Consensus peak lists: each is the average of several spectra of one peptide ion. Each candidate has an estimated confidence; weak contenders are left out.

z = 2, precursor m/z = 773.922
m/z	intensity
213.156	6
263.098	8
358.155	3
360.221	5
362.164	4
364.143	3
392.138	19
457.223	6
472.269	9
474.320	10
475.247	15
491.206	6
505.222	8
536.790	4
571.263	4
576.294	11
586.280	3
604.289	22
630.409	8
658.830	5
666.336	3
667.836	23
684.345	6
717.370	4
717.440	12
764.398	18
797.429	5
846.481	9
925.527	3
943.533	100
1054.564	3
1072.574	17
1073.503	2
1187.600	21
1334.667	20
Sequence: LVFDEPESGVTIIK [very strong, 99%]
PTMs: none
Theoretical neutral mass: 1545.8290 Da
Order not shown by the fragments: G9-V10, T11-K14
Annotated peaks: b2 (213.156), internal FD (263.098), b3 (360.221), internal VFD (362.164), internal FDE (392.138), y9++ (472.269), y4 (474.320), b4 (475.247), internal VFDE (491.206), y10++ (536.790), internal PESGVT (571.263), a5 (576.294), b5-H2O (586.280), b5 (604.289), y6 (630.409), y12-H2O++ (658.830), y12++ (667.836), y13++ (717.370), y7 (717.440), y8 (846.481), y9-H2O (925.527), y9 (943.533), y10-H2O (1054.564), y10 (1072.574), b10 (1073.503), y11 (1187.600), y12 (1334.667)

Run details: The sample analysed here came from Zea mays. The fragmentation method was CID.